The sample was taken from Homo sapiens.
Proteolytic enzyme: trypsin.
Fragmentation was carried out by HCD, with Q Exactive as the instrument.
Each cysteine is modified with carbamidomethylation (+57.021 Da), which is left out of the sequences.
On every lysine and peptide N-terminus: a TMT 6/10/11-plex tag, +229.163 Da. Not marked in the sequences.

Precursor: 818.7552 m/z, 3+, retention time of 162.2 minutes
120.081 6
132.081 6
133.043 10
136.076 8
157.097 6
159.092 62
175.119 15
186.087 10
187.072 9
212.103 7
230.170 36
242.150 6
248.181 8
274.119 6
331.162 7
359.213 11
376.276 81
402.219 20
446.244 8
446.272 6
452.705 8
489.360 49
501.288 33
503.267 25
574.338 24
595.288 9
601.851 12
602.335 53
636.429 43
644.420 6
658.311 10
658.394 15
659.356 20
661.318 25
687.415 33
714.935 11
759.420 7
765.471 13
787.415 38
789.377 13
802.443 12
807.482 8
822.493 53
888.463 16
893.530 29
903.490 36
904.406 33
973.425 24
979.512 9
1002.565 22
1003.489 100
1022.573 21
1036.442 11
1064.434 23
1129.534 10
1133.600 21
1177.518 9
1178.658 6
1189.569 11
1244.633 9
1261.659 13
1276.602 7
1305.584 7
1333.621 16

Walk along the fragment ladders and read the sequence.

The precursor ion at m/z 818.7552 carries charge 3+, so its neutral mass is 2453.244 Da.

y ions in order from the C-terminus, measured from water plus a proton (19.018):
y1 376.276: +357.258 = K(+229.16)
y2 489.360: +113.084 = L/I
y3 636.429: +147.069 = F
y4 765.471: +129.042 = E
y5 822.493: +57.022 = G
y6 893.530: +71.037 = A
y7 1022.573: +129.043 = E
y? 1178.658: +156.085 = a gap, perhaps R, or G + V
MH+ exceeds the last y ion by 1275.59, corresponding to a gap that this step does not resolve

b series, read from the N-terminus, beginning at a proton (1.007):
b1 359.213: +358.206 = E with the terminal +229.16
b2 446.244: +87.031 = S
b3 503.267: +57.023 = G
b4 602.335: +99.068 = V
b5 659.356: +57.021 = G
b6 787.415: +128.059 = Q
b7 888.463: +101.048 = T
b8 1003.489: +115.026 = D
b9 1189.569: +186.080 = W
b10 1276.602: +87.033 = S
b11 1333.621: +57.019 = G

Joining the ladders at b 1333.621 and y 1022.573: 99.06 = V

Calculated mass 2453.248 Da; matched peptide ESGVGQTDWSGVEAGEFLK. Telling L from I takes more than these masses.

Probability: 0.99
Fragment matches: imm. F = 120.081; internal GV = 157.097; imm. W = 159.092; internal GQ = 186.087; internal GE = 187.072; intact tag = 230.170; internal WS = 274.119; b1 = 359.213; y1 = 376.276; b2 = 446.244; y2 = 489.360; b3 = 503.267; a4 = 574.338; b4 = 602.335; y3 = 636.429; b5 = 659.356; a6 = 759.420; y4 = 765.471; b6 = 787.415; y5 = 822.493; b7 = 888.463; y6 = 893.530; b8 = 1003.489; y7 = 1022.573; y9 = 1178.658; b9 = 1189.569; b10 = 1276.602; b11 = 1333.621